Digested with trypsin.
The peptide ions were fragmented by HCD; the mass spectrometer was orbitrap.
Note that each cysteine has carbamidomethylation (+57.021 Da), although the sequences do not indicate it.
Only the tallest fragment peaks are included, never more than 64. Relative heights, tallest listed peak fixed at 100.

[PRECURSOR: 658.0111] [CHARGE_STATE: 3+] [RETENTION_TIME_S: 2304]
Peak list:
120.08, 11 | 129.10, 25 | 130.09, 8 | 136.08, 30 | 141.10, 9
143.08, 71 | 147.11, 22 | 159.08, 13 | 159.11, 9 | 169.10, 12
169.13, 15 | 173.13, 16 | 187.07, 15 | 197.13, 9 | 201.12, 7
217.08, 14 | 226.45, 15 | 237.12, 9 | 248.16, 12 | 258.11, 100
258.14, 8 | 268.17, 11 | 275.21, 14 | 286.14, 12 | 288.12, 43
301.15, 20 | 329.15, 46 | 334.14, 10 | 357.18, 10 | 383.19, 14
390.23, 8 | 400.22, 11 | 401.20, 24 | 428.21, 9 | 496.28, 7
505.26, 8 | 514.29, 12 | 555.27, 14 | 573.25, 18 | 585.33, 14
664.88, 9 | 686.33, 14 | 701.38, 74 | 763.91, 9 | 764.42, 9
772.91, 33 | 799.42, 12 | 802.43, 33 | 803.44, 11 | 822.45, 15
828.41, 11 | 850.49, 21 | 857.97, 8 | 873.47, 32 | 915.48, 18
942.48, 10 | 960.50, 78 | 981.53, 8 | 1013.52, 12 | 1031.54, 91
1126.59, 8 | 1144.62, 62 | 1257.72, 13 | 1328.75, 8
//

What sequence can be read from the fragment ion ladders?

Precursor m/z 658.0111 at 3+ works out to 1971.011 Da neutral mass.

The y ladder begins at 19.018 (water plus a proton) and is read from the C-terminus:
y1 147.11: +128.09 = K
y2 275.21: +128.10 = K
y3 390.23: +115.02 = D
y4 505.26: +115.03 = D
y6 701.38: +196.12 = perhaps P + V (order unknown)
y7 802.43: +101.05 = T
y8 873.47: +71.04 = A
y9 960.50: +87.03 = S
y10 1031.54: +71.04 = A
y11 1144.62: +113.08 = L/I
y12 1257.72: +113.10 = L/I
y13 1328.75: +71.03 = A
Interval from the last y ion to the full peptide (MH+): 643.27 = unidentified residues

For the b series, read from the N-terminus and start from a proton (1.007):
b2 143.08: +142.07 = maybe A + A
b3 258.11: +115.03 = D
b4 329.15: +71.04 = A
b5 428.21: +99.06 = V
b(n) 828.41: +400.20 = unidentified residues

Given the precursor mass, the b ion at 428.21 and the y ion at 1328.75 break bonds that are 216.07 apart: perhaps D + T, or E + S (order unknown)

Putting the steps together: [142.07 Da]DAV[216.07 Da]ALLASAT[196.12 Da]DDKK. This is not a full sequence. L is written for L/I.

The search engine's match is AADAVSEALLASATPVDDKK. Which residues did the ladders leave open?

Gap 142.07 -> AA (142.074)
Gap 216.07 -> SE (216.075)
Gap 196.12 -> PV (196.121)
The whole peptide comes to 1971.016 Da, against 1971.011 measured.

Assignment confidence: high, 99%
Fragment assignments: {"129.10": "y1-H2O+", "130.09": "y1-NH3+", "143.08": "b2+", "147.11": "y1+", "159.08": "AS internal", "169.13": "PV-CO internal", "187.07": "AD internal", "197.13": "PV internal", "217.08": "SE internal", "258.11": "b3+", "258.14": "AVS internal", "275.21": "y2+", "286.14": "DAV internal", "288.12": "SEA internal", "301.15": "a4+", "329.15": "b4+", "357.18": "ADAV internal", "390.23": "y3+", "400.22": "a5+", "401.20": "SEAL internal", "428.21": "b5+", "505.26": "y4+", "664.88": "y13++", "701.38": "y6+", "763.91": "y15-H2O++", "772.91": "y15++", "802.43": "y7+", "822.45": "y16++", "828.41": "b9+", "857.97": "y17++", "873.47": "y8+", "915.48": "y18++", "942.48": "y9-H2O+", "960.50": "y9+", "1013.52": "y10-H2O+", "1031.54": "y10+", "1144.62": "y11+", "1257.72": "y12+", "1328.75": "y13+"}